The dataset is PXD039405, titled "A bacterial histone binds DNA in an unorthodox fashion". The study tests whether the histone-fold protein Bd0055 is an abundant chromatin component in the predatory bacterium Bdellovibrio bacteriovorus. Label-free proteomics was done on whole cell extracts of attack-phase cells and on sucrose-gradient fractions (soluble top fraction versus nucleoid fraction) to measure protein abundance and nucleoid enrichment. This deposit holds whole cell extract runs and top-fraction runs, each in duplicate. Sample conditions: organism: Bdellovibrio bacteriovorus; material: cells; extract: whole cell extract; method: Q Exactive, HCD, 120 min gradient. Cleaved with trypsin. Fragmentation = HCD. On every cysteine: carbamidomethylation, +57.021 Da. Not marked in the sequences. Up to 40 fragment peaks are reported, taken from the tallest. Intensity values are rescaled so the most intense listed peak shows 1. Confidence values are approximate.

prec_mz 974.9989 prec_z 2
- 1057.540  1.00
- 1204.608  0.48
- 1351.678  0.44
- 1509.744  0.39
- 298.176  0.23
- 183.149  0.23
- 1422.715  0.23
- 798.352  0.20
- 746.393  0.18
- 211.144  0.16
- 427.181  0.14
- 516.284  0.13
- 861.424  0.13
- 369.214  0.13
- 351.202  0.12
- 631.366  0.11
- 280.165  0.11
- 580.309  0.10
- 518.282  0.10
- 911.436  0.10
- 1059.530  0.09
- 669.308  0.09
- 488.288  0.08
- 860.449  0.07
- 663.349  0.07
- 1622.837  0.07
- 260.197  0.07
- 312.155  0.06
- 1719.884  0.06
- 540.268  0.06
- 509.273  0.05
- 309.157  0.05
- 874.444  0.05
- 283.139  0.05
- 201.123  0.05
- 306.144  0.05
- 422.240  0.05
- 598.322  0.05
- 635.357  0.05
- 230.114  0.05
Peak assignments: 260.197 -> y2 +LK | 518.282 -> y4 +EE | 631.366 -> y5 +L | 746.393 -> y6 +D | 861.424 -> y7 +D | 1057.540 -> y9 +PV | 1204.608 -> y10 +F | 1351.678 -> y11 +F | 1422.715 -> y12 +A | 1509.744 -> y13 +S | 1622.837 -> y14 +L | 1719.884 -> y15 +P | 860.449 -> y15++ | 230.114 -> b3 +GAT | 598.322 -> b7 | 309.157 -> b4-H2O | 422.240 -> b5-H2O | 509.273 -> b6-H2O | 580.309 -> b7-H2O | 874.444 -> b9-H2O | 183.149 -> internal PL-CO | 201.123 -> internal LS | 211.144 -> internal PL | 280.165 -> internal PLS-H2O | 298.176 -> internal PLS | 306.144 -> internal SAF | 312.155 -> internal PVD | 369.214 -> internal PLSA | 427.181 -> internal PVDD | 516.284 -> internal PLSAF | 540.268 -> internal PVDDL | 663.349 -> internal PLSAFF | 669.308 -> internal PVDDLE
Top hit: GATPLSAFFPVDDLEELK
Confidence: confident
Elemental formula: C90H137N19O29
Theoretical neutral mass: 1947.9830 Da
Matched intensity: 88%
Species: Bdellovibrio bacteriovorus
Order taken from the database: G1-T3, P10-V11, L17-K18